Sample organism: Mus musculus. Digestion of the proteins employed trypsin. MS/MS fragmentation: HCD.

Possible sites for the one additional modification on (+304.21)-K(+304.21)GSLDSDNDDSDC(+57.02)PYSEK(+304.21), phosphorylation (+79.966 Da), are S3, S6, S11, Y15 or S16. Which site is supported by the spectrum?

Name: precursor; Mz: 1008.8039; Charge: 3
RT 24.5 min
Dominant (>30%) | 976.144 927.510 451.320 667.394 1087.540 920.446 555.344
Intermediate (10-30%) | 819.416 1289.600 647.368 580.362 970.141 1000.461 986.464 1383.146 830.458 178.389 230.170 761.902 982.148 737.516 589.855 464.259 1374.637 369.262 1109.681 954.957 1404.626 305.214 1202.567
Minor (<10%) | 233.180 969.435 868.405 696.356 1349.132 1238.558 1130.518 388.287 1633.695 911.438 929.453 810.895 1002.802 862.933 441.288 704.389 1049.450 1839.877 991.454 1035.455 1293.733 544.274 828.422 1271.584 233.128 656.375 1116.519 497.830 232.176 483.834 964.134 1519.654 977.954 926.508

The site turns out to be S6: (+304.21)-K(+304.21)GSLDS(+79.97)DNDDSDC(+57.02)PYSEK(+304.21). Checked against b3^2 at 441.288, b5^2 at 555.344 and b5 at 1109.681: S6 fits, no fit for S3. With the modification on S6 there is a fit to b10^2 at 868.405, y8 at 1289.600 and y9 at 1404.626; with it on S11 there is not. ion(s): y5 at 927.510, y6 at 1087.540 and y8 at 1289.600 | fits: S6 | does not fit: Y15.

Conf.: 0.99
Marked peaks: 451.320 (y1); 580.362 (y2); 667.394 (y3); 830.458 (y4); 927.510 (y5); 464.259 (y5^2); 1087.540 (y6); 544.274 (y6^2); 1202.567 (y7); 1289.600 (y8); 1404.626 (y9); 1519.654 (y10); 1633.695 (y11); 737.516 (b1); 369.262 (b1^2); 441.288 (b3^2); 497.830 (b4^2); 1109.681 (b5); 555.344 (b5^2); 696.356 (b7^2); 810.895 (b9^2); 868.405 (b10^2); 969.435 (b12^2); 1049.450 (b13^2); 1271.584 (y8-H2O); 589.855 (b6-H3PO4^2); 1293.733 (b7-H3PO4); 647.368 (b7-H3PO4^2); 704.389 (b8-H3PO4^2); 761.902 (b9-H3PO4^2); 819.416 (b10-H3PO4^2); 862.933 (b11-H3PO4^2); 1839.877 (b12-H3PO4); 920.446 (b12-H3PO4^2); 1000.461 (b13-H3PO4^2); 1130.518 (b15-H3PO4^2); 1238.558 (b17-H3PO4^2); 976.144 (prec-H3PO4^3); 1002.802 (prec-H2O^3); 305.214 (whole tag)